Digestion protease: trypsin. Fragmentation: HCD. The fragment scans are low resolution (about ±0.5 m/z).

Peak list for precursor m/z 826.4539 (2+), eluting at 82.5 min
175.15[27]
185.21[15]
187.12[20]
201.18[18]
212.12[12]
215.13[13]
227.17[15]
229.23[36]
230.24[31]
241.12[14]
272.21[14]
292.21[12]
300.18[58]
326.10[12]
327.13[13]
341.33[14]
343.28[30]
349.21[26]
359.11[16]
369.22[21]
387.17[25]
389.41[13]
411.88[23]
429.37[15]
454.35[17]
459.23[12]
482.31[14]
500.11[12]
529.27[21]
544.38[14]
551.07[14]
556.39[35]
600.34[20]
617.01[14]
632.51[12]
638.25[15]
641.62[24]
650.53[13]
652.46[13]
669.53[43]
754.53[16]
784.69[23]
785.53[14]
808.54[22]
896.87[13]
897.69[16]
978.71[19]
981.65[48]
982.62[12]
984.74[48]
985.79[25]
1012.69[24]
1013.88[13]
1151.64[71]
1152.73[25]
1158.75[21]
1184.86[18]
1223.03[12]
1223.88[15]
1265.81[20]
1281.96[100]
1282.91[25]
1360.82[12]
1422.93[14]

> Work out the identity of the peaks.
{"y1": 175.15, "y4": 459.23, "y5": 556.39, "y6": 669.53, "y7": 784.69, "y8": 897.69, "y9": 984.74, "y11": 1184.86, "y12": 1281.96, "y12++": 641.62, "b2": 229.23, "b3": 300.18, "y6-NH3": 652.46, "b7-H2O": 650.53, "a2": 201.18, "a3": 272.21, "a4 or y3-NH3": 343.28, "y7 13C": 785.53, "y9 13C": 985.79, "y12 13C": 1282.91}

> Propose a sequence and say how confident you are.
VEAAPSISIDLPVNAR (prob. 99%)

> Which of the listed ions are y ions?
y1, y4, y5, y6, y7, y8, y9, y11 and y12.

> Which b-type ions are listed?
b2 and b3.

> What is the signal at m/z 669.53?
The peak at m/z 669.53 is y6: the last 6 residues (LPVNAR), charge 1+.